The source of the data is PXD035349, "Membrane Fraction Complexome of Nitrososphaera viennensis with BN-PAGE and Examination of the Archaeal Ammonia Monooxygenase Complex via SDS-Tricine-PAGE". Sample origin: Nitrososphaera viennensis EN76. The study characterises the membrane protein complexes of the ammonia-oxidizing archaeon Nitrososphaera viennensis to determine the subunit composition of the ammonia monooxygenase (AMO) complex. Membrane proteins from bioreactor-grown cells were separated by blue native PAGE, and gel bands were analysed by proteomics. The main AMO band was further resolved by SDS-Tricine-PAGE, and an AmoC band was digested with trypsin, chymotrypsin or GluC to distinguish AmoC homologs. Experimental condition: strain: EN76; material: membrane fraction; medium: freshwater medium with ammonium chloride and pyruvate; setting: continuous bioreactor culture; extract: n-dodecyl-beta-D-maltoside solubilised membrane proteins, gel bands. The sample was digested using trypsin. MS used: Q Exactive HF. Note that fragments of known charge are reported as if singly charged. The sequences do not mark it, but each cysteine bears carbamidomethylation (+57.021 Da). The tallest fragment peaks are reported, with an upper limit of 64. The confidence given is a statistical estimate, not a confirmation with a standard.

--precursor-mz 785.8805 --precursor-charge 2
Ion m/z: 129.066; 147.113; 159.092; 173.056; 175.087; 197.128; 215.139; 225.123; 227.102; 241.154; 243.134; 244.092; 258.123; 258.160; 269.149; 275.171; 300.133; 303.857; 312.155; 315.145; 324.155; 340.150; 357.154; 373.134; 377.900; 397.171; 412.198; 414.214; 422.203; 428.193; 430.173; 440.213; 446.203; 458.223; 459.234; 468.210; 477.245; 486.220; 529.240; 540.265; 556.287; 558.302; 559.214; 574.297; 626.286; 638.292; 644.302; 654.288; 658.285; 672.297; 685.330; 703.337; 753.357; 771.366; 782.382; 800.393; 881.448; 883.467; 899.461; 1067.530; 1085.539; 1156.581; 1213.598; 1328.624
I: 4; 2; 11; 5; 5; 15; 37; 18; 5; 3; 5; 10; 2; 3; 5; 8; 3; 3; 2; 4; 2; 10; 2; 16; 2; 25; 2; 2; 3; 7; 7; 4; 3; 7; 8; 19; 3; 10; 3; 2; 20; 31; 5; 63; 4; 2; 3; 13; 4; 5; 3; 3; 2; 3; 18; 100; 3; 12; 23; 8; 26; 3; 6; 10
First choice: EIDGAWVPEPW(+15.99)GAK
Reliability: 0.75
Peak assignments:
internal GA 129.066
y1 147.113
immonium W 159.092
internal DG 173.056
internal VP 197.128
a2 215.139
b2-H2O 225.123
internal PE 227.102
b2 243.134
internal DGA 244.092
internal AW 258.123
y3 275.171
internal PW(+15.99) 300.133
internal GAW 315.145
internal PEP 324.155
b3-H2O 340.150
internal PW(+15.99)G 357.154
b4-H2O 397.171
internal GAWV 414.214
internal PW(+15.99)GA 428.193
internal DGAW 430.173
a5 458.223
y4-H2O 459.234
b5-H2O 468.210
y4 477.245
b5 486.220
y5 574.297
a6 644.302
b6-H2O 654.288
b6 672.297
y6-H2O 685.330
y6 703.337
b7-H2O 753.357
b7 771.366
y7-H2O 782.382
y7 800.393
y8-H2O 881.448
y8 899.461
y9-H2O 1067.530
y9 1085.539
y10 1156.581
y11 1213.598
y12 1328.624